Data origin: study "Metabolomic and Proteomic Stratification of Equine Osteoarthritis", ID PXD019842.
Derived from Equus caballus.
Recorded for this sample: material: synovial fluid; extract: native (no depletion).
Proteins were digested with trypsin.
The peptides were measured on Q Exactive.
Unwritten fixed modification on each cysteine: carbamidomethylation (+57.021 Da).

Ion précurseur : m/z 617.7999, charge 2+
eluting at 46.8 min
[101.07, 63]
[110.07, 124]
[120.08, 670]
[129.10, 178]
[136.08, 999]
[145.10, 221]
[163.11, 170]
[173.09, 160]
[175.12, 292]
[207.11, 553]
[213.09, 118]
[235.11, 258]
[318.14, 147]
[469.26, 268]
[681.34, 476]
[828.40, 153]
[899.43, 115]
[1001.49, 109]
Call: AYTAFPDFFR, almost certain, 99%
Modifications: none
Calculated mass: 1233.5819 Da
Error: +2.7 ppm
Share of listed intensity explained: 87%
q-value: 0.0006
Source protein: Maltase-glucoamylase (MGAM, A0A3Q2LDB5)
Species: Equus caballus
Precursor neutral mass: 1233.585 Da
Order taken from the database: A1-Y2, P6-D7
Fragment ions:
120.08	imm. F
136.08	imm. Y
145.10	int(TA-CO)
173.09	int(TA)
175.12	y1
207.11	a2
213.09	int(PD)
235.11	b2
318.14	b3-H2O
469.26	y3
681.34	y5
828.40	y6
899.43	y7